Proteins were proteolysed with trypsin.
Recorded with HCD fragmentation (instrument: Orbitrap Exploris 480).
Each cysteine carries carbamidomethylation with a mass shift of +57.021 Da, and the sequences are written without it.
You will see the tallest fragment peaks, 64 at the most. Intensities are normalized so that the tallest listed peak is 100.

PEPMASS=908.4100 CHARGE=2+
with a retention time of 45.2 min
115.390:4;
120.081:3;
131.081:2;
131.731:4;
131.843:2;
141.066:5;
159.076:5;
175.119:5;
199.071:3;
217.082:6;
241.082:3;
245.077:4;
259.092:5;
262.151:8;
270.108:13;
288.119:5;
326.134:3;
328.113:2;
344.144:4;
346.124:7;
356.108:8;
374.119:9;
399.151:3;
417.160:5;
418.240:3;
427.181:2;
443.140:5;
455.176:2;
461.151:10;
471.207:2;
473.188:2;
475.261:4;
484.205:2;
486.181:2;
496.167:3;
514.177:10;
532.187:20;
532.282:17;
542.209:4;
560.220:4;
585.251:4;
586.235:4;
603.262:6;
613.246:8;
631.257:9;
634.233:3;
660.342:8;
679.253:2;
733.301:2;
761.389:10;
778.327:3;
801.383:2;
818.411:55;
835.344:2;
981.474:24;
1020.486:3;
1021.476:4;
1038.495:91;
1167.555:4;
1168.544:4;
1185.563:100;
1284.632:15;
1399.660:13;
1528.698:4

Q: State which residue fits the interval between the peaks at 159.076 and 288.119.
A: Here the gap is 129.043, a match for glutamate (E) with its residue mass of 129.043.

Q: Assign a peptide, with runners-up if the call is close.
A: ASEEDVFGYGTQGGGVSR (high, 99%)

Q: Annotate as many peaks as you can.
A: imm F 120.081, a2+ 131.081, b2-H2O+ 141.066, b2+ 159.076, y1+ 175.119, internal SE-H2O 199.071, internal SE 217.082, internal EE-H2O 241.082, internal ED 245.077, internal EE 259.092, y2+ 262.151, b3-H2O+ 270.108, b3+ 288.119, internal EDV-H2O 326.134, internal SEE-H2O 328.113, internal EDV 344.144, internal SEE 346.124, internal EED-H2O 356.108, internal EED 374.119, b4-H2O+ 399.151, b4+ 417.160, y4+ 418.240, internal SEED 461.151, internal EEDV 473.188, y5+ 475.261, b5-H2O+ 514.177, b5+ 532.187, y6+ 532.282, a6+ 603.262, b6-H2O+ 613.246, b6+ 631.257, y7+ 660.342, y8+ 761.389, b7+ 778.327, y9-NH3+ 801.383, y9+ 818.411, b8+ 835.344, y10+ 981.474, y11-H2O+ 1020.486, y11-NH3+ 1021.476, y11+ 1038.495, y12-H2O+ 1167.555, y12-NH3+ 1168.544, y12+ 1185.563, y13+ 1284.632, y14+ 1399.660, y15+ 1528.698